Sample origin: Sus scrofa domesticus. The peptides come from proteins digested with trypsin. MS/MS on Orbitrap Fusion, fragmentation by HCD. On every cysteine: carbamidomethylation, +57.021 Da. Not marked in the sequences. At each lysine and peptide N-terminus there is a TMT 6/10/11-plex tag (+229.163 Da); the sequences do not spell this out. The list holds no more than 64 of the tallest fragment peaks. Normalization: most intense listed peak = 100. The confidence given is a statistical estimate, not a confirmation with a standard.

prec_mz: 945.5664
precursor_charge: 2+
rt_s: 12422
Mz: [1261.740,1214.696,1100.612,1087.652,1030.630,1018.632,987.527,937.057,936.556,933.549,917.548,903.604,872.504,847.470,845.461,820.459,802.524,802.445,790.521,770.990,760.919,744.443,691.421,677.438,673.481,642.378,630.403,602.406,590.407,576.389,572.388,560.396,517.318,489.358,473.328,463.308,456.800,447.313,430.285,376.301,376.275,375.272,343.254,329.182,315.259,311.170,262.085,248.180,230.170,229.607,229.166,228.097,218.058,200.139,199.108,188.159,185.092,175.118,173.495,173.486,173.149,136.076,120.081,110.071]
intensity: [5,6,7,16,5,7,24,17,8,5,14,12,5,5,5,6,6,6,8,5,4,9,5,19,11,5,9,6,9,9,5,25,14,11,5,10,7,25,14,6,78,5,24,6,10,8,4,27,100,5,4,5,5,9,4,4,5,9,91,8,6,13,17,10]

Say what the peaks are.
230.170 intact tag | 376.275 y1 | 987.527 b7 | 343.254 b1 | 677.438 y4 | 937.057 p-NH3(2+) | 517.318 b3 | 430.285 b2 | 903.604 y6 | 489.358 y2 | 315.259 a1 | 590.407 y3 | 744.443 b5 | 630.403 b4 | 790.521 y5 | 936.556 p-H2O(2+) | 1100.612 b8 | 1018.632 y7 | 602.406 a4 | 872.504 b6

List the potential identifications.
  LSSLNQDLLSTLK [99%]

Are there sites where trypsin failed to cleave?
No, none.